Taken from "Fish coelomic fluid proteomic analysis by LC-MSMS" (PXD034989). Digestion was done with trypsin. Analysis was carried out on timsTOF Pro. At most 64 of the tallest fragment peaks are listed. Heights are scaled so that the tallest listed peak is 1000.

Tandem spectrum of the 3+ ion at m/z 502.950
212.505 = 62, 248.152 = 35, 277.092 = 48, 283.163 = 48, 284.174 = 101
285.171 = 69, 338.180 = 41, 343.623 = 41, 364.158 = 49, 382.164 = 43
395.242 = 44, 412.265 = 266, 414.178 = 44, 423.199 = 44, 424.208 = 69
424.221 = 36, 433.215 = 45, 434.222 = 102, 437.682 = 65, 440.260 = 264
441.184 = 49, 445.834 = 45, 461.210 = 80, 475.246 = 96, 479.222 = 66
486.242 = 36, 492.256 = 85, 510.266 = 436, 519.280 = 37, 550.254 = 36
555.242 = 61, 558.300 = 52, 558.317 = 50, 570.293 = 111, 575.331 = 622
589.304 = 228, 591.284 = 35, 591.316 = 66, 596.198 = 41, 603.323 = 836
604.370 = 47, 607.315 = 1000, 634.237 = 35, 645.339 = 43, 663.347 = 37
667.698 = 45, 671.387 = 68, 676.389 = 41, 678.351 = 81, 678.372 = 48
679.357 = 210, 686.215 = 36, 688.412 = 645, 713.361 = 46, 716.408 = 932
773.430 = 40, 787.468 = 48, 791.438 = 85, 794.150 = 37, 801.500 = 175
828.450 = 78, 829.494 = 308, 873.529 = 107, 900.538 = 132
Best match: RPSVYILAPPEHK
Posterior probability: 99%
PTMs: none
Explained intensity: 71%
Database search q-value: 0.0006
Measured neutral mass: 1505.828 Da
Fragment ions: 284.174 y2 | 364.158 int PEH | 412.265 a4 | 440.260 b4 | 461.210 int PPEH | 492.256 y4-H2O | 510.266 y4 | 575.331 a5 | 589.304 y5-H2O | 603.323 b5 | 607.315 y5 | 678.351 y6 | 688.412 a6 | 716.408 b6 | 773.430 y7-H2O | 791.438 y7 | 801.500 a7 | 829.494 b7 | 900.538 b8